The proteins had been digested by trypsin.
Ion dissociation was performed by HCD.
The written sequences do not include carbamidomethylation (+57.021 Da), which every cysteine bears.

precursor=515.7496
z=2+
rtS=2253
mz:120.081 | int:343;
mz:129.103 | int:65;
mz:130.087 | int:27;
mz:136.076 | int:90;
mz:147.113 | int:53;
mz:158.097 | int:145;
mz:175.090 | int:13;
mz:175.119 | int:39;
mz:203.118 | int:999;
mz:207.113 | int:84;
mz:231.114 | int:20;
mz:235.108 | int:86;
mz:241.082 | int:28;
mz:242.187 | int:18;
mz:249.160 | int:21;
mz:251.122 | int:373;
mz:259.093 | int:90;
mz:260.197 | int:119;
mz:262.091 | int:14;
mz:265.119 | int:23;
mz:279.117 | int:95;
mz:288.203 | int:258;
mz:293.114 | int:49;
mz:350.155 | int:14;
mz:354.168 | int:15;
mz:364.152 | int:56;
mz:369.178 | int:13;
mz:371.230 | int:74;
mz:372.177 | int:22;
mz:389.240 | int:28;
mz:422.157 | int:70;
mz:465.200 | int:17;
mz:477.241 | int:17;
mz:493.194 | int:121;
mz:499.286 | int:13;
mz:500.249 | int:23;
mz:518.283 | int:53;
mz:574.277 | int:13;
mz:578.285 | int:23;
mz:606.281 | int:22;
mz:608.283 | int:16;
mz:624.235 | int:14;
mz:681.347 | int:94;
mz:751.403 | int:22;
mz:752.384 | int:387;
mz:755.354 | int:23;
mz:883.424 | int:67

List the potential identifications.
#1 FMAYEQ(deam)IK 0.99

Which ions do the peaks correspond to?
120.081 (imm. F), 129.103 (y1-H2O), 130.087 (y1-NH3), 136.076 (imm. Y), 147.113 (y1), 207.113 (int(AY-CO)), 235.108 (int(AY)), 241.082 (int(EQ(deam)-H2O)), 242.187 (y2-H2O), 251.122 (a2), 259.093 (int(EQ(deam))), 260.197 (y2), 265.119 (int(YE-CO)), 279.117 (b2), 293.114 (int(YE)), 350.155 (b3), 354.168 (int(EQ(deam)I-H2O)), 364.152 (int(AYE)), 371.230 (y3-H2O), 372.177 (int(EQ(deam)I)), 389.240 (y3), 422.157 (int(YEQ(deam))), 493.194 (int(AYEQ(deam))), 518.283 (y4), 681.347 (y5), 752.384 (y6), 883.424 (y7)

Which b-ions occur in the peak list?
b2 and b3.